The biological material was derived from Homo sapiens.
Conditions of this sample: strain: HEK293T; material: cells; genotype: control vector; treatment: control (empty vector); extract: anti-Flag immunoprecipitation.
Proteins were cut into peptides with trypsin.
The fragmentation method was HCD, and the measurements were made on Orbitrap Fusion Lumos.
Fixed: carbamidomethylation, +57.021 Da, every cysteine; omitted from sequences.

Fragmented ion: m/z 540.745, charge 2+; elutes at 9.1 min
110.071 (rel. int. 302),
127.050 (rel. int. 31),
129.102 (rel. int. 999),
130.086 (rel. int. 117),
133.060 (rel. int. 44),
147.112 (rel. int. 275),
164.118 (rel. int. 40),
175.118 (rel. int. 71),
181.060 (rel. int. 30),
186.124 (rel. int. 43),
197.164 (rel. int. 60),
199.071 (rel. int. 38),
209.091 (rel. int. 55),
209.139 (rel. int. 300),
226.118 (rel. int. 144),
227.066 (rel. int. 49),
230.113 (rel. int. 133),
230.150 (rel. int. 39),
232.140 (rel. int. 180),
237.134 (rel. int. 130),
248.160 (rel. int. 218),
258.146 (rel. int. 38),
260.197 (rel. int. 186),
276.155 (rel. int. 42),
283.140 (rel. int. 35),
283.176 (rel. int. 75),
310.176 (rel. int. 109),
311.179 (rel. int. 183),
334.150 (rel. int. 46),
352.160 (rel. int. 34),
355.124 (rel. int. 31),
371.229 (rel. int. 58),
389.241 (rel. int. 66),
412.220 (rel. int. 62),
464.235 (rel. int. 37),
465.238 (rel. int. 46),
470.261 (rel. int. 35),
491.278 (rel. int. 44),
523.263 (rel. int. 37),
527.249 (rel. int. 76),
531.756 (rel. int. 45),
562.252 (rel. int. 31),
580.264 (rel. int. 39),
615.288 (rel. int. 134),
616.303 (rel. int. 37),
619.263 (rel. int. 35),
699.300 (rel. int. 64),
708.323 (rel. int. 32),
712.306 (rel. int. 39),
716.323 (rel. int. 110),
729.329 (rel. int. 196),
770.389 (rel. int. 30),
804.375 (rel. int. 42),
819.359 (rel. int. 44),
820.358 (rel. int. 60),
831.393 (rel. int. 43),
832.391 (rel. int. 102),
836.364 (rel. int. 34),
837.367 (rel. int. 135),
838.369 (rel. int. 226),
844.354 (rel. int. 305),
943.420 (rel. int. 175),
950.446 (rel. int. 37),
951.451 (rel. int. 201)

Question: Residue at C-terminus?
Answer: The residue is arginine (R).

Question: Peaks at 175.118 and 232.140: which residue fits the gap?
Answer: Observed 57.022, residue mass 57.021, matched to glycine (G).

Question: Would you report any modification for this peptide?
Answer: None.

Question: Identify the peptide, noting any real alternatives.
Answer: HVDNPNGDGR - almost certain

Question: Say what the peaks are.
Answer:
| m/z | ion |
|---|---|
| 175.118 | y1 +R |
| 232.140 | y2 +G |
| 615.288 | y6 |
| 729.329 | y7 +N |
| 844.354 | y8 +D |
| 943.420 | y9 +V |
| 237.134 | b2 +HV |
| 352.160 | b3 +D |
| 712.306 | y7-NH3 |
| 334.150 | b3-H2O |
| 209.139 | a2 |
| 110.071 | imm(H) |

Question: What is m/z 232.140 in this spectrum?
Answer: The m/z 232.140 peak is y2, meaning the last 2 residues (GR), charge 1+.

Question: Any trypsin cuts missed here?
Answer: No, none.

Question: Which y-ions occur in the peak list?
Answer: y1, y2, y6, y7, y8 and y9.

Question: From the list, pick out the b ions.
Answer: b2 and b3.